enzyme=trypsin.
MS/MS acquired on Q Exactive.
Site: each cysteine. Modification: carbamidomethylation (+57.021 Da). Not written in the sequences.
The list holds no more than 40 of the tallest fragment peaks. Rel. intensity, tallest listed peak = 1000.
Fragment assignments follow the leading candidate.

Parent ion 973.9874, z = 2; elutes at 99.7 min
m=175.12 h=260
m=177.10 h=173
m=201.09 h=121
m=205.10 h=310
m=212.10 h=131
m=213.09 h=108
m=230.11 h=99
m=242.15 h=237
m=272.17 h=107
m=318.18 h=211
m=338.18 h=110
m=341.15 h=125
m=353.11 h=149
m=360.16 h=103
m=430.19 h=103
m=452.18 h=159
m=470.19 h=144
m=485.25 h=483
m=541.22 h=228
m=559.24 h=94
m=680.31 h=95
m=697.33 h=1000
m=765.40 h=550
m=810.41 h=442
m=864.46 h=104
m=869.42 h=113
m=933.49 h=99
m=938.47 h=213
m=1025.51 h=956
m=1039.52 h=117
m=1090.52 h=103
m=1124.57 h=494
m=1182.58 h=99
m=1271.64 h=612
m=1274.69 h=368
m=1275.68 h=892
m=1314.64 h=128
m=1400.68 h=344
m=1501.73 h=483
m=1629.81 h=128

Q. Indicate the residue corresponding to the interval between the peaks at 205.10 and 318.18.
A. Gap 113.08: leucine or isoleucine (L/I), residue mass 113.08.

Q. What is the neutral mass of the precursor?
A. In daltons, 1945.960, from (m/z − 1.00728) × 2.

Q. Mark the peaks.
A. 175.12 (y1); 177.10 (a2); 205.10 (b2); 212.10 (int. QT-H2O); 213.09 (int. PD); 230.11 (int. QT); 242.15 (int. IQ); 318.18 (b3); 338.18 (y2); 360.16 (int. PDF); 485.25 (y3); 680.31 (y5-NH3); 697.33 (y5); 810.41 (y6); 938.47 (y7); 1025.51 (y8); 1124.57 (y9); 1271.64 (y10); 1400.68 (y11); 1501.73 (y12)

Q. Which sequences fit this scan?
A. GFIQTEFVSQLPDFYR
Confidence: high

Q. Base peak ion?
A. Identity of m/z 697.33: y5 - the last 5 residues (PDFYR), charge 1+.